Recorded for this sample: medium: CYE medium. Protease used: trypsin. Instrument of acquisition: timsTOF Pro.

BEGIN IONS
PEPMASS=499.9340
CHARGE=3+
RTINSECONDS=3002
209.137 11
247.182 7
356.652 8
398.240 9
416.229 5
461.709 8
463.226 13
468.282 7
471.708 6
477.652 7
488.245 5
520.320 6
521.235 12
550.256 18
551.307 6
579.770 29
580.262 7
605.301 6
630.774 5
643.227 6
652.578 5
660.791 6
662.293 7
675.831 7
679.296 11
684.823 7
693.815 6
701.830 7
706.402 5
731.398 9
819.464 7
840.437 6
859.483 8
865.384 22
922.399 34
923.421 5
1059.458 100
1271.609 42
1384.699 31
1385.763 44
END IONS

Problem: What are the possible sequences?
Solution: ILLVHGWESNSSR, 0.99

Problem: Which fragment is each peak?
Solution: 1059.458 = y9 | 1271.609 = y11 | 922.399 = y8 | 1384.699 = y12 | 579.770 = y10++ | 865.384 = y7 | 550.256 = y5 | 463.226 = y4 | 521.235 = y9-H2O++ | 679.296 = y6 | 461.709 = y8++
Likely interfering peptide: IGNLLEKEDQIVK, 3+, precursor 500.29. Ions: 398.240 = b4 | 731.398 = y6 | 859.483 = y7 | 1385.763 = y12